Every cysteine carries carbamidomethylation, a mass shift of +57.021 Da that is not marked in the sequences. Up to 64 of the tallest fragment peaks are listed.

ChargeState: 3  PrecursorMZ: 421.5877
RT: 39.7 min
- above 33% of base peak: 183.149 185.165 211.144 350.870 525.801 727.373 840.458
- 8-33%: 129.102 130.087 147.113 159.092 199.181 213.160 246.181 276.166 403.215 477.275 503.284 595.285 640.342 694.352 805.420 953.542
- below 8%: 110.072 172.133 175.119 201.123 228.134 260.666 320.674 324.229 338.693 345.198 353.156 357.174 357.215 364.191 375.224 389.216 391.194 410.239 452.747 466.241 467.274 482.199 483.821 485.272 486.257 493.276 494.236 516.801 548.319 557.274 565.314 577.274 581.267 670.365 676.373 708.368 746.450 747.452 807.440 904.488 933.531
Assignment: LVPLLSHQEVK
Probability: 99%
Other contenders: none close
Modifications: none
Calculated mass: 1261.7394 Da
Error: +1.5 ppm
Neutral mass: 1261.741 Da
Stretches of unproven order: L1-V2
Explained peaks: imm. H = 110.072; y1-H2O = 129.102; y1-NH3 = 130.087; y1 = 147.113; PL-CO internal = 183.149; a2 = 185.165; LS internal = 201.123; PL internal = 211.144; b2 = 213.160; y2 = 246.181; y5++ = 320.674; PLL internal = 324.229; y9+++ = 350.870; SHQ internal = 353.156; y3-H2O = 357.215; y6++ = 364.191; y3 = 375.224; LSHQ internal = 466.241; y8++ = 477.275; SHQE internal = 482.199; y4-H2O = 485.272; y4-NH3 = 486.257; HQEV internal = 494.236; y4 = 503.284; y9-H2O++ = 516.801; y9++ = 525.801; PLLSH internal = 548.319; y5 = 640.342; PLLSHQ internal = 676.373; y6 = 727.373; y7 = 840.458; y8 = 953.542

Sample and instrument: The sample was taken from Homo sapiens. Note that fragmentation was by HCD.